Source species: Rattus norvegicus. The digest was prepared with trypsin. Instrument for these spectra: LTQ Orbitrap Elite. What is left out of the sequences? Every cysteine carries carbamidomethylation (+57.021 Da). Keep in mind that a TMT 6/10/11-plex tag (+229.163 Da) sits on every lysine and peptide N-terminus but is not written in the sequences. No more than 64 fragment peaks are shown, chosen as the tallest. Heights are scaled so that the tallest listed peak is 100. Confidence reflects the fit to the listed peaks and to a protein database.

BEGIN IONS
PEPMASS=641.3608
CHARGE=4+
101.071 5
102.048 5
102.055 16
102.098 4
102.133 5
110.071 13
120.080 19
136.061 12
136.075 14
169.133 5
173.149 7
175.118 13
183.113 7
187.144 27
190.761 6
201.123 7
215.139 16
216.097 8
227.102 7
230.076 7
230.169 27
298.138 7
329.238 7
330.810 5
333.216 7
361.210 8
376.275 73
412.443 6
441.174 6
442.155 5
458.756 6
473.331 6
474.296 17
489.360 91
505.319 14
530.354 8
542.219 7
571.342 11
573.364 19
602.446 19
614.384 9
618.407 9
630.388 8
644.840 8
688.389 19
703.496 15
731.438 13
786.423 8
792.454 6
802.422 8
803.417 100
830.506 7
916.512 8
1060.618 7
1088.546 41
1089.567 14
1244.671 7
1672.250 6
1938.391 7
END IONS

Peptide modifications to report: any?
No, none.

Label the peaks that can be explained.
376.28 (y1), 489.36 (y2), 602.45 (y3), 703.50 (y4), 1060.62 (y8), 361.21 (b1), 474.30 (b2), 573.36 (b3), 688.39 (b4), 803.42 (b5), 916.51 (b6), 1088.55 (b8), 333.22 (a1), 183.11 (int. VT-H2O), 187.14 (int. TI-CO), 201.12 (int. VT), 215.14 (int. TI), 216.10 (int. TN), 230.08 (int. ND), 230.17 (intact tag)

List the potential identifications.
* MLVDDIGDVTITNDGATILK - firm

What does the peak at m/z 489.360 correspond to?
m/z 489.360, ion y2, the last 2 residues (LK), charge 1+.

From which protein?
T-complex protein 1 subunit alpha (Tcp1, P28480), residues 44 to 63 (shared; other genes: 1).

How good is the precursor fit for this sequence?
theoretical_mz=641.3580; error=+4.4 ppm.

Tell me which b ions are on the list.
b1, b2, b3, b4, b5, b6 and b8.